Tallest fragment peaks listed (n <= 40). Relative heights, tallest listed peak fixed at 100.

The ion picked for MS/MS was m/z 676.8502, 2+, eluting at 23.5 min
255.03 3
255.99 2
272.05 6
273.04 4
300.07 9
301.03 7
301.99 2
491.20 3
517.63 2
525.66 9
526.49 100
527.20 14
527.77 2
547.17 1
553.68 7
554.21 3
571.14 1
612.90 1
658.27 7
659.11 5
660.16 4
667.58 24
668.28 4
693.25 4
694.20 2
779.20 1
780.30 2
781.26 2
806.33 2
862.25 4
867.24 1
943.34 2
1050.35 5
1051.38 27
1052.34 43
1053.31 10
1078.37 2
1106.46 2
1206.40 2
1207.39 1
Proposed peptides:
1. FVYHLSDLCKK (very likely)
Mods: none
Formula: C63H97N15O16S
Calculated monoisotopic mass: 1351.6958 Da
Precursor mass error: -7.4 ppm
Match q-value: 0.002
Neutral mass: 1351.686 Da
Residues the ladder does not order: F1-V2, S6-D7, L8-C9
Explained peaks: 667.58 -> p-H2O(2+) | 553.68 -> y9(2+) | 1050.35 -> a9 | 693.25 -> y6 | 862.25 -> b7 | 491.20 -> y4 | 1206.40 -> b10 | 943.34 -> y8 | 694.20 -> y6 M+1 | 1078.37 -> b9 | 547.17 -> b4 | 1207.39 -> b10 M+1

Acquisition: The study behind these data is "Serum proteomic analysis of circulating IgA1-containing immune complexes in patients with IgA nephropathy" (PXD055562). Organism(s): Homo sapiens. Protease: trypsin. Mass spectrometer: LTQ Orbitrap Velos. Expect fragment mass errors of up to 0.5 m/z.